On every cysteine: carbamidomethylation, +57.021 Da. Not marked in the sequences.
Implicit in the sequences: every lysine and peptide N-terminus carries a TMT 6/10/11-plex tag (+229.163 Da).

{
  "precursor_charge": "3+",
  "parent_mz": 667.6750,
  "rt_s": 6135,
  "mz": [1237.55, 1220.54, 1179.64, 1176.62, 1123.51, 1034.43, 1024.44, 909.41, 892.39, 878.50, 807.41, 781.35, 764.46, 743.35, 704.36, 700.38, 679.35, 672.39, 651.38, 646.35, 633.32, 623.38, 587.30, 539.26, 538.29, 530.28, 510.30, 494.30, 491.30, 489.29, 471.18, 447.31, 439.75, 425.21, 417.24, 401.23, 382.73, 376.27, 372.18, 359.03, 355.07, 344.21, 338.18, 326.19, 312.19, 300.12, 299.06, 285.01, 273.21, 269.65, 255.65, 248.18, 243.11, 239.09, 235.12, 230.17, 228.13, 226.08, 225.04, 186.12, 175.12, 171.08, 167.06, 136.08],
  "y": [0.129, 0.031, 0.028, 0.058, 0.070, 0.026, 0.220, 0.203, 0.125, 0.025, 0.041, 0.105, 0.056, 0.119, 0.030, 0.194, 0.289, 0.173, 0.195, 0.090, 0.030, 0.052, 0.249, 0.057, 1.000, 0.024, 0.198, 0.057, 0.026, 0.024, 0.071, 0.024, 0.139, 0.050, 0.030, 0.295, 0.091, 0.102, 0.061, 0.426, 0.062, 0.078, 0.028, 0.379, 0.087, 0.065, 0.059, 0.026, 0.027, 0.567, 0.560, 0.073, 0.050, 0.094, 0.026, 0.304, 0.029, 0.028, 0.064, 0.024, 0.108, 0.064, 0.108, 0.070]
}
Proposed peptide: NGHLLNVDQNQNSYR
P(correct): 0.99
Modifications: only the fixed ones
Formula: C81[13C]4H134N27[15N]O28
Theoretical neutral mass: 2000.0027 Da
Bond coverage: 13 of 14
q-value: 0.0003
Protein's organism: Homo sapiens
Precursor neutral mass: 2000.003 Da
Residues the ladder does not order: N10-Q11
Peak identities: 538.29 b3; 269.65 b3 2+; 326.19 b4 2+; 230.17 intact tag; 401.23 b2; 1024.44 y8; 909.41 y7; 510.30 a3; 651.38 b4; 439.75 b6 2+; 1237.55 y10; 892.39 y7-NH3; 175.12 y1; 781.35 y6; 382.73 b5 2+; 344.21 b1; 1123.51 y9; 136.08 Imm-Y; 539.26 y4; 764.46 b5; 623.38 a4; 243.11 internal QN; 425.21 y3; 228.13 internal LN; 338.18 y2; 878.50 b6; 489.29 b7 2+

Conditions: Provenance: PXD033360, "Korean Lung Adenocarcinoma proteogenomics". Sample origin: Homo sapiens. Conditions of this sample: material: lung tissue; clinical group: never-smoker lung adenocarcinoma without EGFR or ALK alteration; extract: tryptic peptides, high-pH reversed-phase fraction, global proteome; fraction: 12. Cleavage enzyme: trypsin. Instrument: Q Exactive, HCD.